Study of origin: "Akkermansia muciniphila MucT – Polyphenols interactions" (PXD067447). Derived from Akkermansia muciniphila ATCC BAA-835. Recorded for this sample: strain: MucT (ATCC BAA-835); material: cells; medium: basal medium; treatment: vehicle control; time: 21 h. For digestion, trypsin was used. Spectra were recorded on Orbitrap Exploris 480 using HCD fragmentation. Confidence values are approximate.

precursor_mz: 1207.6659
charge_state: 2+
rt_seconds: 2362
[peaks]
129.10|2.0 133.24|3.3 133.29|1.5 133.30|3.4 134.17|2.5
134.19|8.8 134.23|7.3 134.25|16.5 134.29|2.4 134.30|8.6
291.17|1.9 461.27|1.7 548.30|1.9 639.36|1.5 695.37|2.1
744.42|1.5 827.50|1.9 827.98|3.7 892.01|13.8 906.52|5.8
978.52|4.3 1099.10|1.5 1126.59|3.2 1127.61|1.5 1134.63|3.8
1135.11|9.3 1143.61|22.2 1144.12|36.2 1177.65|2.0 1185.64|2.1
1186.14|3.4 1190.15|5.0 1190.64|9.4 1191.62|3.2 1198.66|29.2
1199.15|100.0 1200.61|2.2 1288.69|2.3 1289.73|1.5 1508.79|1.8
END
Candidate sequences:
  QIQFDETARQALLRGVEQIAK (confidence 90%)
Mods: none
Elemental formula: C105H176N32O33
Error: +3.9 ppm
Share of listed intensity explained: 67%
Bond coverage: 7 of 20
Protein match: Chaperonin GroEL (groEL, B2UKV8)
Position in protein: 4-24
Organism: Akkermansia muciniphila
Neutral mass: 2413.317 Da
Fragment matches:
744.42  y7
827.50  y15++
892.01  y16++
1143.61  y20++
978.52  b17++
1099.10  b19++
1134.63  b20++
129.10  y1-H2O
1135.11  y20-NH3++
1198.66  precursor-H2O++
1199.15  precursor-NH3++
1144.12  y20++ 13C